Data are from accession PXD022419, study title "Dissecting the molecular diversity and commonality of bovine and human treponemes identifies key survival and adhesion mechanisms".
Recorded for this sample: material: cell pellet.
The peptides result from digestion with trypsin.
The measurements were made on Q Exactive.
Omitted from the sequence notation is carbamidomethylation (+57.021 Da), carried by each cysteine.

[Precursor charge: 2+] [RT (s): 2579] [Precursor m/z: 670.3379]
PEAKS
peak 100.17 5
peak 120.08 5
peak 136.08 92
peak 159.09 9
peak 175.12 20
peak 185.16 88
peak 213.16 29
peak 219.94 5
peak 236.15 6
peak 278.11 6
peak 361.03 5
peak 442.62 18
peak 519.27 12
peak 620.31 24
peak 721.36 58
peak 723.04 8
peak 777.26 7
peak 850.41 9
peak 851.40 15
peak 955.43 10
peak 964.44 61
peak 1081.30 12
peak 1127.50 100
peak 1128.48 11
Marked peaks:
136.08  Imm-Y
159.09  Imm-W
175.12  y(1)
185.16  a(2)
213.16  b(2)
278.11  int(YN)
519.27  y(4)
620.31  y(5)
721.36  y(6)
850.41  y(7)
964.44  y(8)
1127.50  y(9)
Ranking:
* LVYNETTGTWR (high)
Theoretical neutral mass: 1338.6568 Da; Precursor error: +3.3 ppm; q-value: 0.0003; Protein match: Ig-like domain-containing protein (HMPREF9195_00510, A0AA87TFS6); Location: 1057-1067; Observed mass: 1338.661 Da